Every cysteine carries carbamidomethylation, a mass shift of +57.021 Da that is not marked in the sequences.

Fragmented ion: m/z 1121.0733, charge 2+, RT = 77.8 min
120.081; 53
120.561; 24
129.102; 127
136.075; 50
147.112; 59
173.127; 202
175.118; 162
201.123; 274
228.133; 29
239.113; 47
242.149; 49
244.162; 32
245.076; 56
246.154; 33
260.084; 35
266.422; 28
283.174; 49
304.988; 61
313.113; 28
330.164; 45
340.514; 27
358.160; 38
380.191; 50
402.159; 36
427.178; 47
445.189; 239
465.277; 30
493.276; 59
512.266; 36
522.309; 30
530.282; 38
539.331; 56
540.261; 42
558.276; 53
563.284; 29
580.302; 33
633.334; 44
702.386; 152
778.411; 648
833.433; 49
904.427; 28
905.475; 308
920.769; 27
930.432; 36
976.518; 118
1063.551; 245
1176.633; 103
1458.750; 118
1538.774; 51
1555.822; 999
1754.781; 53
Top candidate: SIEDLQPPNALSAPFTNSLAR (very strong, 99%)
Modified residues: none
Elemental formula: C98H157N27O33
Theoretical neutral mass: 2240.1437 Da
Error: -5.2 ppm
From protein: Formin-like protein 3 (Fmnl3, Q6ZPF4)
Species: Mus musculus
Measured neutral mass: 2240.132 Da
Residues the ladder does not order: S1-I2, P8-A10, P14-L19
Peaks accounted for: {"1555.822": "y15", "778.411": "y15(2+)", "905.475": "y8", "201.123": "b2", "1063.551": "y10", "445.189": "b4", "173.127": "a2", "175.118": "y1", "1458.750": "y14", "976.518": "y9", "1176.633": "y11", "493.276": "internal PPNAL", "245.076": "internal ED", "558.276": "b5", "120.081": "F immonium", "1538.774": "y15-17", "380.191": "internal PPNA", "833.433": "y16-18(2+)", "242.149": "internal LQ", "427.178": "b4-18", "330.164": "b3", "540.261": "b5-18", "358.160": "internal IED", "530.282": "a5", "246.154": "y2", "580.302": "y11-17(2+)"}

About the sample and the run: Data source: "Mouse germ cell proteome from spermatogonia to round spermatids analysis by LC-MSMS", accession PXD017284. Species: Mus musculus. Experimental condition: material: male germ cells; fraction: fraction 3. Protein cleavage by trypsin. Run on Q Exactive HF, fragmented with HCD.